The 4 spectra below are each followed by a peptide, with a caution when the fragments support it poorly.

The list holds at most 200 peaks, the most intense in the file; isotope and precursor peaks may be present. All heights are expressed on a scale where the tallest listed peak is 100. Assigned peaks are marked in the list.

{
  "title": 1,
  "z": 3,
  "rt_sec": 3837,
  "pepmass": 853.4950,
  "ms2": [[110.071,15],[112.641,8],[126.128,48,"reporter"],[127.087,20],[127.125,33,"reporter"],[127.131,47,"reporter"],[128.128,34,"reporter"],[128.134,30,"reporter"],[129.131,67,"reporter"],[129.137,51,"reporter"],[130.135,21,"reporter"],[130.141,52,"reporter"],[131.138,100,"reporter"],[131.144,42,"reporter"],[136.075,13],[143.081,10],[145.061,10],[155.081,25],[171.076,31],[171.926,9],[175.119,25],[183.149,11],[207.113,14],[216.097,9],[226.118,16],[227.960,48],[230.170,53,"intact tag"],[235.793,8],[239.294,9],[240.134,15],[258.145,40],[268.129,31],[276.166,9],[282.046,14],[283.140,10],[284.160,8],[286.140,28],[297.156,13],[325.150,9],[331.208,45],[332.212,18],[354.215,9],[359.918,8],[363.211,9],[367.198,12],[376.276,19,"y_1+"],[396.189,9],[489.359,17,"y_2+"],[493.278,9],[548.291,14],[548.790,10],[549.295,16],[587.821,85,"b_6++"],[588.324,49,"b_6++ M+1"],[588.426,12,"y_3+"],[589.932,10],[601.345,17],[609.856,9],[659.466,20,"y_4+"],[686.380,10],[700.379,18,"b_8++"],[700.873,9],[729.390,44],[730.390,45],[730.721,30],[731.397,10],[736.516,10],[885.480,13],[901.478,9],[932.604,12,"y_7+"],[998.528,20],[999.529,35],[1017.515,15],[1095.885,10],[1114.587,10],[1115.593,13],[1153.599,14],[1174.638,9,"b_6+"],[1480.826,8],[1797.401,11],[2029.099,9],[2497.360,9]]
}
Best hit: (tmt)-DELK(tmt)DDPQVQSSVAVLK(tmt)
Posterior probability: 90%
Lower-ranked matches: n/a
Theoretical neutral mass: 2557.4572 Da | Precursor mass error: +2.3 ppm | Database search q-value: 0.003 | Taxon: Drosophila melanogaster

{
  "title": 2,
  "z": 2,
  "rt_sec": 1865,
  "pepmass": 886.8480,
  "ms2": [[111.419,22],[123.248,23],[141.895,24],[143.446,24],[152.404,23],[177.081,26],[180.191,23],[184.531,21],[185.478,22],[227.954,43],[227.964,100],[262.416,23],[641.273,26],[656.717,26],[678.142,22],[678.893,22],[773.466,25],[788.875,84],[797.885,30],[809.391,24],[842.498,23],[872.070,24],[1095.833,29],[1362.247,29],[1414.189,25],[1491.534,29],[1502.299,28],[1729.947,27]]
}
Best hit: unidentified

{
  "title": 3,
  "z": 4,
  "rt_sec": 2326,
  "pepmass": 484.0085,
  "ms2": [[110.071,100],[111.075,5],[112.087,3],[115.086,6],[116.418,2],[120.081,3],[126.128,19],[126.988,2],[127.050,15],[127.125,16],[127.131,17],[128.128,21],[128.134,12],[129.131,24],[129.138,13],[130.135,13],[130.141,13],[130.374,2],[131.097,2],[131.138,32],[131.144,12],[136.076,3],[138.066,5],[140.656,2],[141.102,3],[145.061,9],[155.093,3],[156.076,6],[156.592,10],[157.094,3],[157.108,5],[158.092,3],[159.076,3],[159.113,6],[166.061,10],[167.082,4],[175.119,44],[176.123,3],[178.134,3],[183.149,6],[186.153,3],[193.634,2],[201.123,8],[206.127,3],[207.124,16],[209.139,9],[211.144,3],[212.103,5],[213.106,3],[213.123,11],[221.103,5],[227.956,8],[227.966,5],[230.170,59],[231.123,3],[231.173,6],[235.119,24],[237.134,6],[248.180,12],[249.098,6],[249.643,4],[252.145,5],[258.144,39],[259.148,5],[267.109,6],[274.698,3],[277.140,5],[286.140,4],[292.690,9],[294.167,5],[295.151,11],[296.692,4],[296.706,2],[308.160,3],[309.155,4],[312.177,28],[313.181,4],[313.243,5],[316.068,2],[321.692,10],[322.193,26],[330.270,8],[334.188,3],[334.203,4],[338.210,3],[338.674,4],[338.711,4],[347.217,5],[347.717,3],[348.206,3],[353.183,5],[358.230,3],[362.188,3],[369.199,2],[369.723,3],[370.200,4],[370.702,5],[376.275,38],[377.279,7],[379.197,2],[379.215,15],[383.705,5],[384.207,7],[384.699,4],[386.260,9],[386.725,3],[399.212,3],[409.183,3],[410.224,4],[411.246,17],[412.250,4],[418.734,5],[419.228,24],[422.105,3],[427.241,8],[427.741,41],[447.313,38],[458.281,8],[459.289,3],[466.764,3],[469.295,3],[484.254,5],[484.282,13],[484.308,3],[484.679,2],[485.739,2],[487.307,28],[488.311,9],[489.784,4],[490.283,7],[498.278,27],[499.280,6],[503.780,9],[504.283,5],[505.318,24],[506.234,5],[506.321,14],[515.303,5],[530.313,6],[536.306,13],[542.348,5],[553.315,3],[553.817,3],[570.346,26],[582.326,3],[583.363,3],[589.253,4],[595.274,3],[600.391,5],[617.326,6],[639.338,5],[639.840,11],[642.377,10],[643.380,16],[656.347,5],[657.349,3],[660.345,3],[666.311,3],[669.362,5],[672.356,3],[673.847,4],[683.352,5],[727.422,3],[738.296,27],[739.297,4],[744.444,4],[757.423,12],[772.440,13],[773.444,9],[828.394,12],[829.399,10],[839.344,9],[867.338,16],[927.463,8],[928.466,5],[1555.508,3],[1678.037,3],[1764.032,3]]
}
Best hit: no peptide assigned

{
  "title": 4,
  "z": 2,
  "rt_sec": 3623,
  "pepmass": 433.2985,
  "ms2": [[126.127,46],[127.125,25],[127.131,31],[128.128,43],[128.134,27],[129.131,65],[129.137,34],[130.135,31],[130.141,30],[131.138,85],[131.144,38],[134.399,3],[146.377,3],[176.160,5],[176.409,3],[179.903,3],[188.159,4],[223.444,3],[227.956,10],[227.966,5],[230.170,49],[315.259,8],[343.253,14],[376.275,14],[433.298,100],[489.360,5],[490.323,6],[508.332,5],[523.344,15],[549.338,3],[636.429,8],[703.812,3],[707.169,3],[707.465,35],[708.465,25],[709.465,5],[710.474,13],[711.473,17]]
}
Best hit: none found

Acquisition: The sample originates from Drosophila melanogaster. Recorded for this sample: material: embryos; time: 18-24 h after egg laying; extract: anti-HA immunoprecipitation; mixed conditions: BRWD3-HA IP and Oregon-R control IP, 3 replicates each. The proteins were cleaved with trypsin. Acquisition: HCD on Orbitrap Fusion.